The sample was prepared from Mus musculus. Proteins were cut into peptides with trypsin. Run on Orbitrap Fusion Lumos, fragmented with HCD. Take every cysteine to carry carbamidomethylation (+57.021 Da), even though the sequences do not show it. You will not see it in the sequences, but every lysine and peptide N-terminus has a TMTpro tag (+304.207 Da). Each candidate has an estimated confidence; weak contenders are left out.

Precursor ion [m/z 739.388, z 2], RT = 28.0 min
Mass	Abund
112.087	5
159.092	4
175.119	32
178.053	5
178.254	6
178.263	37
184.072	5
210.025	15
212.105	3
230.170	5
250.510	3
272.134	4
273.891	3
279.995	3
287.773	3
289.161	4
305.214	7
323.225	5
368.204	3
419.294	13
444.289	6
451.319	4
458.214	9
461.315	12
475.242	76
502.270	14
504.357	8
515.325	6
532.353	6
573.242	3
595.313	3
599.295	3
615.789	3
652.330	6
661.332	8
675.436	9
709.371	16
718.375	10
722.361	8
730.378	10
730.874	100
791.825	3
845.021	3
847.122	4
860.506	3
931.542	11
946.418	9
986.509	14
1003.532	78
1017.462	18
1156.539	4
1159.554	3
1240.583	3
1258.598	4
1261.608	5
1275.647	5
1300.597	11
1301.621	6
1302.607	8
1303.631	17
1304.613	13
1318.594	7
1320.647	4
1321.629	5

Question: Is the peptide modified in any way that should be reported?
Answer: No, none.

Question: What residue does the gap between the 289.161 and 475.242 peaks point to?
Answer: The two peaks differ by 186.081; this matches tryptophan (W), residue mass 186.079.

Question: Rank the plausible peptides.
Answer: RAPQMDWNR, 0.95

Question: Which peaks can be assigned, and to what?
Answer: 112.087 is R-17 immonium, 159.092 is W immonium, 175.119 is y1, 272.134 is y2-17, 289.161 is y2, 305.214 is tag ion, 458.214 is y3-17, 461.315 is b1, 475.242 is y3, 502.270 is b6^2+, 504.357 is a2, 515.325 is b2-17, 532.353 is b2, 573.242 is y4-17, 595.313 is b7^2+, 652.330 is b8^2+, 730.378 is parent-18^2+, 730.874 is parent-17^2+, 946.418 is y7, 986.509 is b6-17, 1003.532 is b6, 1017.462 is y8

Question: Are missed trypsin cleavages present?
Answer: The missed-cleavage count is 1, with no cut after R1.

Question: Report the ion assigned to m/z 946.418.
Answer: Peak at m/z 946.418, assigned y7: the last 7 residues (PQMDWNR), charge 1+.

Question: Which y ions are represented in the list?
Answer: y1, y2, y3, y7 and y8.